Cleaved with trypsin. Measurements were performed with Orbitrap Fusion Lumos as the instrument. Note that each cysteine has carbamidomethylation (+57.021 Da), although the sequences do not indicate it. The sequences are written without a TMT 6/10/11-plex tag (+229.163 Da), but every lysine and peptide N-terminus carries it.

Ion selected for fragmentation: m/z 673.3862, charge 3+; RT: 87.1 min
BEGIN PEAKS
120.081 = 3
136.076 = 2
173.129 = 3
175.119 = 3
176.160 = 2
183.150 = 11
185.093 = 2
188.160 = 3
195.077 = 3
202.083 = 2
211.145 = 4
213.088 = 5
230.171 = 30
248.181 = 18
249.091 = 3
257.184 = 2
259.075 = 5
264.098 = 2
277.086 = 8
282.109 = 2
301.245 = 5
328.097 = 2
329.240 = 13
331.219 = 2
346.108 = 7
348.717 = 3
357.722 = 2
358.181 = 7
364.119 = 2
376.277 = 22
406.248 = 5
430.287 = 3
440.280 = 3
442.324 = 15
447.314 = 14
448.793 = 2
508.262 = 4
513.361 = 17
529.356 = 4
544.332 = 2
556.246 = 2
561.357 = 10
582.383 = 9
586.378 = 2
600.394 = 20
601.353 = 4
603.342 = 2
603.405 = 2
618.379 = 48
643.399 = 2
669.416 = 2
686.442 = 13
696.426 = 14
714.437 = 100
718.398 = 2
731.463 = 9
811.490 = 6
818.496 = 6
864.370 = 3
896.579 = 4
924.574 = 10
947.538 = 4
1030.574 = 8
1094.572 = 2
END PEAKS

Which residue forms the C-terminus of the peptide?
That is lysine (K).

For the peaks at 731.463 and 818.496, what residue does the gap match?
The interval measures 87.033 and matches serine (S), residue mass 87.032.

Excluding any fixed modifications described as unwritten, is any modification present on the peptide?
Yes, it is modified: oxidation on M8.

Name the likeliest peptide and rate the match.
VLASNPIM[+15.9949]ESIGNAK
Est. probability: 0.99

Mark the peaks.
{"376.28": "y1+", "447.31": "y2+", "561.36": "y3+", "618.38": "y4+", "731.46": "y5+", "818.50": "y6+", "947.54": "y7+", "1094.57": "y8+", "329.24": "b1+", "442.32": "b2+", "513.36": "b3+", "600.39": "b4+", "714.44": "b5+", "811.49": "b6+", "924.57": "b7+", "430.29": "y2-NH3+", "544.33": "y3-NH3+", "601.35": "y4-NH3+", "357.72": "y5-NH3++", "1030.57": "y8-CH4SO+", "582.38": "b4-H2O+", "696.43": "b5-H2O+", "301.25": "a1+", "686.44": "a5+", "896.58": "a7+", "183.15": "internal PI-CO", "202.08": "internal SN", "211.15": "internal PI", "249.09": "internal M[+15.9949]E-CO", "259.08": "internal M[+15.9949]E-H2O", "277.09": "internal M[+15.9949]E", "346.11": "internal M[+15.9949]ES-H2O", "358.18": "internal PIM[+15.9949]", "364.12": "internal M[+15.9949]ES", "230.17": "intact tag"}